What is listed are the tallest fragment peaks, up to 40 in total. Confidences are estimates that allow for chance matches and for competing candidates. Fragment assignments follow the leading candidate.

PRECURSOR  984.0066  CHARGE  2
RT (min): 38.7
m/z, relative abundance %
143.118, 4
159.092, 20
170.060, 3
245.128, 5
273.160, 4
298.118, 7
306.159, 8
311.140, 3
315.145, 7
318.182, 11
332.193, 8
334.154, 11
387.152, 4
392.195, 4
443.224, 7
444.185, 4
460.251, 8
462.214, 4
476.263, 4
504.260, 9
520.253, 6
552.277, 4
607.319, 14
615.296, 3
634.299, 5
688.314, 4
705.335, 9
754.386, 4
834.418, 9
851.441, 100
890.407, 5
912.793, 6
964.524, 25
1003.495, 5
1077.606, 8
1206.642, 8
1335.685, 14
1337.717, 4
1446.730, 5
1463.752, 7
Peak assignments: y3 +NAK = 332.193 | y4 +Q = 460.251 | y5 +F = 607.319 | y6 +F = 754.386 | y7 +P = 851.441 | y8 +I = 964.524 | y9 +I = 1077.606 | y10 +E = 1206.642 | y11 +E = 1335.685 | y12 +Q = 1463.752 | b3 +GIF = 318.182 | b4 +W = 504.260 | b7 +QEE = 890.407 | b8 +I = 1003.495 | y4-NH3 = 443.224 | y7-NH3 = 834.418 | y12-NH3 = 1446.730 | b5-NH3 = 615.296 | a2 = 143.118 | a4 = 476.263 | PF internal = 245.128 | FW-CO internal = 306.159 | WQ internal = 315.145 | FW internal = 334.154 | QEE internal = 387.152 | PFF internal = 392.195 | WQE internal = 444.185 | FWQ internal = 462.214 | PFFQ internal = 520.253 | PFFQN internal = 634.299 | PFFQNA internal = 705.335 | Imm-W = 159.092
Ranked matches: {"GIFWQEEIIPFFQNAK": "firm"}
Mods: none | Calculated mass: 1965.9989 Da | Precursor error: -0.1 ppm | Bonds covered: 11 of 15 | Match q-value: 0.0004 | Protein: UDP-arabinopyranose mutase 2 (RGP2, Q9LFW1) | Neutral mass: 1965.999 Da

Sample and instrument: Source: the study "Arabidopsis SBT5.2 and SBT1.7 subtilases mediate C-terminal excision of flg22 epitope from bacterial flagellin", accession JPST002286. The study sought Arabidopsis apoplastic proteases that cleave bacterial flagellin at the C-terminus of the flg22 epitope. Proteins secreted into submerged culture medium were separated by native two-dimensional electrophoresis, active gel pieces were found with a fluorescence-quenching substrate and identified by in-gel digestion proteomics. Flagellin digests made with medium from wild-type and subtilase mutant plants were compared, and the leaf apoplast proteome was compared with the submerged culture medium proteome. The sample: organism: Arabidopsis thaliana; strain: Columbia; material: native 2D gel piece of submerged culture medium; genotype: wild type; medium: B5 liquid medium with 1% sucrose; extract: in-gel Lys-C/trypsin digest. The peptides come from proteins digested with trypsin. Instrument = Q Exactive; fragmentation = HCD.